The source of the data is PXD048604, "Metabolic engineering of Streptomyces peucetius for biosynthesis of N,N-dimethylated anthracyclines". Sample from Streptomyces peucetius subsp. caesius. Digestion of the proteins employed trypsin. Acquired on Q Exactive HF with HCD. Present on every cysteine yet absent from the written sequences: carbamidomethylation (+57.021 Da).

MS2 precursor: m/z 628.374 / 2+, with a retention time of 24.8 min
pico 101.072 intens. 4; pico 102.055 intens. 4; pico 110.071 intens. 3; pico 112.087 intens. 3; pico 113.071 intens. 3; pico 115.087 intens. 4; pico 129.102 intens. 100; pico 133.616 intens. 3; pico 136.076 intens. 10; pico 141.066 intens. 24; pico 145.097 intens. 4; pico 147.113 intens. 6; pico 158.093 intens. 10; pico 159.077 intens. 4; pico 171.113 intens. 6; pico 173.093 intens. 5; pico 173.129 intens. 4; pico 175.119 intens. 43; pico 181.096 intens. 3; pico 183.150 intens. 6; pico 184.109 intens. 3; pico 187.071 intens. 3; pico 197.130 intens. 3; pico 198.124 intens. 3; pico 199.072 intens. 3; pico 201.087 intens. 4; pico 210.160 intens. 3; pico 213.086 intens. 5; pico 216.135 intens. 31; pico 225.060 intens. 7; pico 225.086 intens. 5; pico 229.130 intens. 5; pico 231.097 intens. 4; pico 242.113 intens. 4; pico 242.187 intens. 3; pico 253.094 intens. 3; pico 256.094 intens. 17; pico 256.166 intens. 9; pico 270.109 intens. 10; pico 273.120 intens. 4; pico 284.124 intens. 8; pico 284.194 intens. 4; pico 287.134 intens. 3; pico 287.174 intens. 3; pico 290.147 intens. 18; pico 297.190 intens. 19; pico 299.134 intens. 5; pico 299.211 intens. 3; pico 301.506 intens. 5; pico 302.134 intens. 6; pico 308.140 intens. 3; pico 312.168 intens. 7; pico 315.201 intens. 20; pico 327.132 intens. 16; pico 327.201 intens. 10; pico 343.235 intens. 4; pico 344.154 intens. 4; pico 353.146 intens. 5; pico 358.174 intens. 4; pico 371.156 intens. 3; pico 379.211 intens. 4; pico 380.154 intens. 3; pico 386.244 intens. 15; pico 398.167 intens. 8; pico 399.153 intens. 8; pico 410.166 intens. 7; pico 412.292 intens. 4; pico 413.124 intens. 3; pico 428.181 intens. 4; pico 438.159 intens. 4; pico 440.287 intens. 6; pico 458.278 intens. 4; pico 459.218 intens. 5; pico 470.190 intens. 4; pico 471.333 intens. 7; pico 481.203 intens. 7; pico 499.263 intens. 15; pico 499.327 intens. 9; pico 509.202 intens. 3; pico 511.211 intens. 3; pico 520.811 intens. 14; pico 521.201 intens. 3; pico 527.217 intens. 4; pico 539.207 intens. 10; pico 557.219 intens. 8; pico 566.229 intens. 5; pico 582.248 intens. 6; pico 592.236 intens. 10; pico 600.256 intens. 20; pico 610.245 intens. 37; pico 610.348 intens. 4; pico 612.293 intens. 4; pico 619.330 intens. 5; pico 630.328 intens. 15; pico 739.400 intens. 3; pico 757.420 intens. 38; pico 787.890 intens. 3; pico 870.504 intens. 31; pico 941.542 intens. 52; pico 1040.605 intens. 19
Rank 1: SKVAIKPLEDR (confidence 0.99)
Modified residues: none; Molecular formula: C55H98N16O17; Share of listed intensity explained: 38%; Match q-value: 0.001; From protein: Co-chaperonin GroES (groES, A0ABY6IA13); Neutral mass: 1254.733 Da; Cleavage: one end was not made by the enzyme; Residues the ladder does not order: S1-K2, K6-E9
Annotated peaks: 102.055 (E immonium); 112.087 (R-NH3 immonium); 158.093 (y(1)-NH3); 175.119 (y(1)); 198.124 (b(2)-H2O); 216.135 (b(2)); 273.120 (y(2)-NH3); 290.147 (y(2)); 297.190 (b(3)-H2O); 315.201 (b(3)); 379.211 (y(6)++); 386.244 (b(4)); 412.292 (internal KVAI); 471.333 (a(5)); 499.327 (b(5)); 520.811 (y(9)++); 612.293 (y(5)-NH3); 739.400 (y(6)-H2O); 757.420 (y(6)); 870.504 (y(7)); 941.542 (y(8)); 1040.605 (y(9))